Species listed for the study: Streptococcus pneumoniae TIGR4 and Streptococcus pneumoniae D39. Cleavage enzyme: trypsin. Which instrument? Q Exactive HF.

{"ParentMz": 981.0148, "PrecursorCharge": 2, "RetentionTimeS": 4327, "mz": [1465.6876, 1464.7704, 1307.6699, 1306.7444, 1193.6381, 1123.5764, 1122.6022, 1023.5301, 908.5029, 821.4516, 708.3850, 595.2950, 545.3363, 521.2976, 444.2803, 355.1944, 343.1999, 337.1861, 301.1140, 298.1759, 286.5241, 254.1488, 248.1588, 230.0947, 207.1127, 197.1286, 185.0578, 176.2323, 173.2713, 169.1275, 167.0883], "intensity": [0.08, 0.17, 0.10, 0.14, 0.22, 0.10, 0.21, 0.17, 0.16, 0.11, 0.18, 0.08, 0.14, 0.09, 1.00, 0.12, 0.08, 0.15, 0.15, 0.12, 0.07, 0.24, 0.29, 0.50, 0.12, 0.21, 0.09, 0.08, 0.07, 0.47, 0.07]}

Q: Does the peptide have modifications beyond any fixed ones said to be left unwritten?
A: No reportable modification.

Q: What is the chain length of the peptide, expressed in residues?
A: It has 19 residues.

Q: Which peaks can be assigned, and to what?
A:
* 248.16 = y2 +TK
* 444.28 = y4 +PV
* 545.34 = y5 +T
* 708.39 = y6 +Y
* 908.50 = y8 +SI
* 1023.53 = y9 +D
* 1122.60 = y10 +V
* 1193.64 = y11 +A
* 1306.74 = y12 +L
* 1464.77 = y14 +GT
* 301.11 = b3 +DNA
* 197.13 = internal-PV
* 254.15 = internal-PVG
* 298.18 = internal-TPV
* 355.19 = internal-PVGT

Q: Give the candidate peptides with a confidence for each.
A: {"DNAPVGTLAVDSIYTPVTK": "confident, 99%"}

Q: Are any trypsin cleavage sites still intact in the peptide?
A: No site was missed.

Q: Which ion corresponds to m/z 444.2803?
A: The ion at m/z 444.2803 is y4, corresponding to the last 4 residues (PVTK), charge 1+.